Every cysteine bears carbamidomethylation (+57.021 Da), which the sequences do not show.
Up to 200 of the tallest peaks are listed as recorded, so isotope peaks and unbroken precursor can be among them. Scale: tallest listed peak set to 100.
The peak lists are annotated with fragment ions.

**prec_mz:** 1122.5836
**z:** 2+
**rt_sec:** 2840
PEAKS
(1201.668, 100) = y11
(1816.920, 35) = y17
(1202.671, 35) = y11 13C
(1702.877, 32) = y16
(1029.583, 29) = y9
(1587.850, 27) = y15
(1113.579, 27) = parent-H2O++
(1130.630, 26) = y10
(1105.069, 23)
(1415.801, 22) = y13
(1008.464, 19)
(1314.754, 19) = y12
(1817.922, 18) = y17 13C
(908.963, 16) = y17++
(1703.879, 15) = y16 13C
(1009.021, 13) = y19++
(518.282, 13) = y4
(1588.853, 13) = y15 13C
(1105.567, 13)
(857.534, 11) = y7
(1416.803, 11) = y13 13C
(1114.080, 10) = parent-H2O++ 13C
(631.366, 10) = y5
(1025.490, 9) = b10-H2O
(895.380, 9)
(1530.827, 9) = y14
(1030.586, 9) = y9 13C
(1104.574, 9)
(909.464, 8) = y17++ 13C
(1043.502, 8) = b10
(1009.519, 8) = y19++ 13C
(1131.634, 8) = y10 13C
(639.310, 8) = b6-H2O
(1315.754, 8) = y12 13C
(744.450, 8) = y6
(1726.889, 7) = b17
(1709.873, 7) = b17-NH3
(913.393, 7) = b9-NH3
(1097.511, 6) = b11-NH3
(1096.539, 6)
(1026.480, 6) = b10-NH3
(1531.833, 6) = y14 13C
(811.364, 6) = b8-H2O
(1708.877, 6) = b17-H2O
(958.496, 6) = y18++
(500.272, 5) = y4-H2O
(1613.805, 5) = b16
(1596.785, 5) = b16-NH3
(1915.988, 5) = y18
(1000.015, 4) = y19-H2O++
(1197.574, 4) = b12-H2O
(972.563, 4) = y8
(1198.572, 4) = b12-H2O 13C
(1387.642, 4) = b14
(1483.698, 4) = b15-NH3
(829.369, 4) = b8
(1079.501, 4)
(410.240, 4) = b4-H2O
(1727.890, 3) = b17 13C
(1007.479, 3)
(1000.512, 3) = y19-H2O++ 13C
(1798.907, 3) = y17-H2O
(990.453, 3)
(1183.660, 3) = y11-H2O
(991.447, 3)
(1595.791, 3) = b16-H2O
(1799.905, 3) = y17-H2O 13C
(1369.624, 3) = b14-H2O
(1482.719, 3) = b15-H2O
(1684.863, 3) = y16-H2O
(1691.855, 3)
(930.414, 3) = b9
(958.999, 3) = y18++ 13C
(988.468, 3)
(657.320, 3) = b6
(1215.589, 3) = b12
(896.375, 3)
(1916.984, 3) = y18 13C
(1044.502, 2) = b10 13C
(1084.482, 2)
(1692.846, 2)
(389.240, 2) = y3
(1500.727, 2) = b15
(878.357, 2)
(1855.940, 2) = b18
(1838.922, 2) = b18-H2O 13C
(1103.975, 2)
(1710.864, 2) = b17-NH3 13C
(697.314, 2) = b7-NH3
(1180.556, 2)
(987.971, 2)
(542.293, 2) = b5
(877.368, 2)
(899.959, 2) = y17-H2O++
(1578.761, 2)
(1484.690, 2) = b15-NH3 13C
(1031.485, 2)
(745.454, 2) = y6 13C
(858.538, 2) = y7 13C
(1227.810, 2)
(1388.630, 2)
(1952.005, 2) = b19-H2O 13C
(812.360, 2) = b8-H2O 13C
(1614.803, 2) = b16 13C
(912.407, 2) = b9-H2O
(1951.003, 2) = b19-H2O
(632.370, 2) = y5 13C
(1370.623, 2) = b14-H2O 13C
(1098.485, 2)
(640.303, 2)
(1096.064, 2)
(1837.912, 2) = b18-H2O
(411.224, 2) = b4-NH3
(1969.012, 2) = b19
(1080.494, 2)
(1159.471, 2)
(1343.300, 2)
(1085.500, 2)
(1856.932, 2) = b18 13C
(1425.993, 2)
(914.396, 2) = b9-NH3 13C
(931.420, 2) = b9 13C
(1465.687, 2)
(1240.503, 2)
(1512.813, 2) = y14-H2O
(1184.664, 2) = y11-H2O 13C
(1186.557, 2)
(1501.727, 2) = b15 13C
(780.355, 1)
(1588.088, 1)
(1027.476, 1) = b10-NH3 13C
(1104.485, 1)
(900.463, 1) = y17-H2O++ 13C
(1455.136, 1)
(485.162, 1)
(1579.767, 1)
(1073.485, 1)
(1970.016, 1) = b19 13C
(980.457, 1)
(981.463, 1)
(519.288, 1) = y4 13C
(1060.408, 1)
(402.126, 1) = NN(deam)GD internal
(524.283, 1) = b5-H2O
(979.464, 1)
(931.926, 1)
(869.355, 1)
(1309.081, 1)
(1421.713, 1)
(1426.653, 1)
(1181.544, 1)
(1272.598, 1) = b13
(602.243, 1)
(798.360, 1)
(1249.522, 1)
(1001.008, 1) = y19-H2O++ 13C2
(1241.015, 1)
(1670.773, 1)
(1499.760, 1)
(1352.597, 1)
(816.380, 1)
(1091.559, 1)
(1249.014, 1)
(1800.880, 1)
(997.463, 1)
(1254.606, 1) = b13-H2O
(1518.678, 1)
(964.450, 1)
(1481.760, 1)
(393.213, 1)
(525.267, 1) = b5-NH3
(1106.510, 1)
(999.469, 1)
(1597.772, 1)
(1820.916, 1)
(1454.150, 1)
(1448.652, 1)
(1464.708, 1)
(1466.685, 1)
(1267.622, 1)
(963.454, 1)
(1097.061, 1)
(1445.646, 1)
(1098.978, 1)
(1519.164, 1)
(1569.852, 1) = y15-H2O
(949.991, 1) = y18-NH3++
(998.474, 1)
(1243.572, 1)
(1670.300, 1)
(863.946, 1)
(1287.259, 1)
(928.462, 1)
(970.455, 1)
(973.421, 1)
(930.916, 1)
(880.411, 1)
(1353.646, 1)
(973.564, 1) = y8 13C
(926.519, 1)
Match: QVTVNN(deam)GDTIATGDLLIEIEK
Reliability: 0.99
Molecular formula: C96H162N24O37; Monoisotopic mass: 2243.1533 Da; Error: -0.3 ppm; Bonds covered: 18 of 20; Protein: Pyruvate carboxylase (pycA, A0A0H3JRU9); Species: Staphylococcus aureus; Order not fixed by the main ion series: Q1-V2, E20-K21

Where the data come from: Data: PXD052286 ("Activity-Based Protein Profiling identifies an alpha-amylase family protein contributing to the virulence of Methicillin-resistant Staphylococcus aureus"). The sample analysed here came from Staphylococcus aureus. Sample details: strain: USA300 JE2; material: cells; medium: tryptic soy agar with 100 mM MgCl2; time: 24 h growth; extract: streptavidin enrichment of probe-labelled proteins. Protease for the digest: trypsin. Acquisition: CID on LTQ Orbitrap.